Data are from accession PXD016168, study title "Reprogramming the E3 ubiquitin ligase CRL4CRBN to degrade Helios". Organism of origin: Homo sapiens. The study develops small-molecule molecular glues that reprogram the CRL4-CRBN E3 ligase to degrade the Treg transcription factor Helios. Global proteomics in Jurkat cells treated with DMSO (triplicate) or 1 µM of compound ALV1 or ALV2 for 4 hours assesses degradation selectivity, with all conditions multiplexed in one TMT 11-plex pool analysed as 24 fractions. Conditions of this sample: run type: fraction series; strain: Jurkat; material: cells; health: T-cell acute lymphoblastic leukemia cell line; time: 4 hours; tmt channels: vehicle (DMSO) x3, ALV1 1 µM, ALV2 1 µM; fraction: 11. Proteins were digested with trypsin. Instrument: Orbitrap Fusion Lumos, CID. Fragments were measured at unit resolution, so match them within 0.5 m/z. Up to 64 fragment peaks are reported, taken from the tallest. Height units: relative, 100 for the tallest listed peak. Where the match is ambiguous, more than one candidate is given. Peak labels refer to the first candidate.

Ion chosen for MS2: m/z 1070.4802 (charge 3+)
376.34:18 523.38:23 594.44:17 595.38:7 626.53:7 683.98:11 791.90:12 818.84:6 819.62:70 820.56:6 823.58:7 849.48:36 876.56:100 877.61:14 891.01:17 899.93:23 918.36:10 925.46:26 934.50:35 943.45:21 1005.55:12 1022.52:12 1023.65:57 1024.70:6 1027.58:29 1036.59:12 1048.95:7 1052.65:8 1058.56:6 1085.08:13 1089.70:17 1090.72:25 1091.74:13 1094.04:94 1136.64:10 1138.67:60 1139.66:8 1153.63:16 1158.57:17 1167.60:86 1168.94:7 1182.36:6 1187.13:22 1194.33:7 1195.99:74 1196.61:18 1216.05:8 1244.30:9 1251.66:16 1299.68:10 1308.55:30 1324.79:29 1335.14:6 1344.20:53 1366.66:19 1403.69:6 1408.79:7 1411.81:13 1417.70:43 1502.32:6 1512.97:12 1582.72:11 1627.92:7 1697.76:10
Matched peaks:
mz,ion
376.34,y1+ +K(tmt)
523.38,y2+ +F
594.44,y3+ +A
819.62,y5+ +PQ
876.56,y6+ +G
1023.65,y7+ +F
1138.67,y8+ +D
1324.79,y9+ +W
1411.81,y10+ +S
1512.97,y11+ +T
1627.92,y12+ +D
1005.55,b6+
1136.64,b7+ +M
1251.66,b8+ +D
626.53,b8++
1366.66,b9+ +D
683.98,b9++
1582.72,b11+ +SE
791.90,b11++
1697.76,b12+ +D
849.48,b12++
899.93,b13++ +T
943.45,b14++ +S
1036.59,b15++ +W
1094.04,b16++ +D
1167.60,b17++ +F
1195.99,b18++ +G
1344.20,b21++ +PQA
1417.70,b22++ +F
891.01,b13-H2O++
934.50,b14-H2O++
1027.58,b15-H2O++
1085.08,b16-H2O++
1158.57,b17-H2O++
1187.13,b18-H2O++
1335.14,b21-H2O++
1408.79,b22-H2O++
918.36,b5+ or y21+++
820.56,y5+ isotope
877.61,y6+ isotope
1024.70,y7+ isotope
1139.66,y8+ isotope
Suggested sequence: (tmt)-LDHC(cam)YSMDDSEDTSWDFGPQAFK(tmt)
Estimated probability: 0.99
Other possibilities: n/a
Mods: a TMT 6/10/11-plex tag on the N-terminus, carbamidomethylation on C4 and a TMT 6/10/11-plex tag on K23
Calculated monoisotopic mass: 3208.4160 Da
Precursor error: +0.9 ppm
Explained intensity: 82%
Bonds covered: 15 of 22
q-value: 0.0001
Protein: Bifunctional 3'-5' exonuclease/ATP-dependent helicase WRN (WRN, Q14191)
Order taken from the database: L1-S6, S10-E11, P19-Q20